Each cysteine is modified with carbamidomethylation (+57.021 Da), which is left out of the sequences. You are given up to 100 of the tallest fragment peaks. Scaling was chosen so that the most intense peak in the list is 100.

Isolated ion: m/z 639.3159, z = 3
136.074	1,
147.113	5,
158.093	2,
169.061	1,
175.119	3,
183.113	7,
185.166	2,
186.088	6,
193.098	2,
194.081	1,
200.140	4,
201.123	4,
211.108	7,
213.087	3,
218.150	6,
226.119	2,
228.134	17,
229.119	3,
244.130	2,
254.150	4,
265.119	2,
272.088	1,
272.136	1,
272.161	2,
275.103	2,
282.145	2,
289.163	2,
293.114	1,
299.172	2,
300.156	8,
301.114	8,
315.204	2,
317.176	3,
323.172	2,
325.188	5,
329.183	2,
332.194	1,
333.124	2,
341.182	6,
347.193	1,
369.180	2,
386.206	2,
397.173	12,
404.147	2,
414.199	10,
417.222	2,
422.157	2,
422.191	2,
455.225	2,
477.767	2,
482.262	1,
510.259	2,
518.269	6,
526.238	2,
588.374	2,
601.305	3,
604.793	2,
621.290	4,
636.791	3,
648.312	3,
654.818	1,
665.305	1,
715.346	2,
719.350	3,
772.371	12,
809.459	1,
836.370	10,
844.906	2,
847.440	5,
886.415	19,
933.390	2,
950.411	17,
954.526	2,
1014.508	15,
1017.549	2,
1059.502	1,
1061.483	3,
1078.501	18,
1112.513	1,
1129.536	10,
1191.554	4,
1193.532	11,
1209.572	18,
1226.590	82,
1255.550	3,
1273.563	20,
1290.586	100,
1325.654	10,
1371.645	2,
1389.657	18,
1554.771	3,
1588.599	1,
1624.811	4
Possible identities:
1. LNADIVPDKNGNM(ox)TQNR (prob. 0.99)
Molecular formula: C77H130N26O29S | Share of listed intensity explained: 79% | Backbone bonds with an ion: 14 of 16 | Protein match: Flagellar filament outer layer protein (flaA, A0A0B7GZY3) | Precursor neutral mass: 1914.926 Da | Residues the ladder does not order: L1-N2, G11-N12
Ion assignments:
y1-NH3: 158.093
y1: 175.119
internal NA: 186.088
a2: 200.140
internal DI-CO: 201.123
b2-NH3: 211.108
internal PD: 213.087
b2: 228.134
internal DI: 229.119
internal DK: 244.130
y2-NH3: 272.136
b3-NH3: 282.145
y2: 289.163
b3: 299.172
internal ADI: 300.156
internal NAD: 301.114
internal PDK: 341.182
a4: 386.206
b4-NH3: 397.173
b4: 414.199
y3: 417.222
internal PDKN: 455.225
b5-NH3: 510.259
y4: 518.269
y5-CH4SO: 601.305
y11-H2O++: 636.791
y5: 665.305
y6-CH4SO: 715.346
y7-CH4SO: 772.371
y7: 836.370
y15++: 844.906
y8-CH4SO: 886.415
y8-NH3: 933.390
y8: 950.411
y9-CH4SO: 1014.508
y9-NH3: 1061.483
y9: 1078.501
y10-CH4SO: 1129.536
y10: 1193.532
y11-CH4SO: 1226.590
y11-NH3: 1273.563
y11: 1290.586
y12-CH4SO: 1325.654
y12-H2O: 1371.645
y12: 1389.657
y15-CH4SO: 1624.811

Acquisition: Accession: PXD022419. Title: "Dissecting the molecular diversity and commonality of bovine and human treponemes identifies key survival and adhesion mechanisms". Experimental condition: organism: Treponema phagedenis; material: cell pellet. Protease: trypsin. Which instrument? Q Exactive.